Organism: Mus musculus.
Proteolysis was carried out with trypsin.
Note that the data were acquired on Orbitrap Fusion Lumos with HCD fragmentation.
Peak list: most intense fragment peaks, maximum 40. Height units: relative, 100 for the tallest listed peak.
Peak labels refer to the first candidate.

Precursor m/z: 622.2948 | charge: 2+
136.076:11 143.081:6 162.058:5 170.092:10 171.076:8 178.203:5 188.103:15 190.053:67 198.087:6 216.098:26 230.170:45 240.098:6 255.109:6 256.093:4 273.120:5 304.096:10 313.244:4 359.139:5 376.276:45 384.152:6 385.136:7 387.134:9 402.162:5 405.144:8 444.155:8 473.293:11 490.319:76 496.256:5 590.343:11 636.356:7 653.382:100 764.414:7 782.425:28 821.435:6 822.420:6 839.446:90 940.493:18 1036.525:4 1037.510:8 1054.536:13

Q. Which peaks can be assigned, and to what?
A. y1 at 376.276; y2 at 490.319; y3 at 653.382; y4 at 782.425; y5 at 839.446; y6 at 940.493; y7 at 1054.536; b1 at 190.053; b2 at 304.096; b3 at 405.144; y2-NH3 at 473.293; y3-NH3 at 636.356; y4-H2O at 764.414; y5-H2O at 821.435; y5-NH3 at 822.420; y7-H2O at 1036.525; y7-NH3 at 1037.510; b2-CH4SO at 240.098; b3-H2O at 387.134; b4-H2O at 444.155; a1 at 162.058; internal NT-CO at 188.103; internal NT-H2O at 198.087; internal NT at 216.098; internal NTG-H2O at 255.109; internal NTG at 273.120; internal NTGE at 402.162; imm(Y) at 136.076; whole tag at 230.170

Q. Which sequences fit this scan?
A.
  [Acetyl]-M[Oxidation]NTGEYNK[TMT6plex] (0.99)

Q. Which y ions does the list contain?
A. y1, y2, y3, y4, y5, y6 and y7.